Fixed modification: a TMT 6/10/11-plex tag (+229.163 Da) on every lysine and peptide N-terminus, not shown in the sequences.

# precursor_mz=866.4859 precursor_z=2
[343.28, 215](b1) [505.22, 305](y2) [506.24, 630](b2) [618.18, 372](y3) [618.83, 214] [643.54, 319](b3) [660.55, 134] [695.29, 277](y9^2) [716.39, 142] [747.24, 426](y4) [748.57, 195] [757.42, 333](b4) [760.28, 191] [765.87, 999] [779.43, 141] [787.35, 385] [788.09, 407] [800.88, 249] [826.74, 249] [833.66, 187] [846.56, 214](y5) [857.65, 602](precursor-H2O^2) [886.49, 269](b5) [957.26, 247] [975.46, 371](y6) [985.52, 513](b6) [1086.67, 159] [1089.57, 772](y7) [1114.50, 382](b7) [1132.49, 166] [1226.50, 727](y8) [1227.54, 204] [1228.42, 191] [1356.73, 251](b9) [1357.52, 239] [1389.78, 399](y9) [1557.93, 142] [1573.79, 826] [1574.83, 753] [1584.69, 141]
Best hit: LYHNEVEIEK [0.99]
PTMs: only the fixed ones
Molecular formula: C73[13C]8H128N16[15N]2O23
Calculated monoisotopic mass: 1730.9609 Da
Precursor mass error: -2.1 ppm
Explained intensity: 53%
Bonds covered: 9 of 9
Taxon: Homo sapiens
Precursor neutral mass: 1730.957 Da

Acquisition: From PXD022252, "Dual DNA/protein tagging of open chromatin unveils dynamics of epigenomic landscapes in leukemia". The sample was sourced from Homo sapiens. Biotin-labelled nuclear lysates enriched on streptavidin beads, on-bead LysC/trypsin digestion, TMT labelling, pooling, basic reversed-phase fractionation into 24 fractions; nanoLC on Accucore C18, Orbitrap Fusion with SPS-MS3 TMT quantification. The sample: material: nuclear lysate; extract: streptavidin enrichment of biotin-tagged chromatin proteins. The digestion used trypsin. Instrument: LTQ Orbitrap (fragmentation by CID). Fragment masses are of low resolution, good to about 0.5 m/z.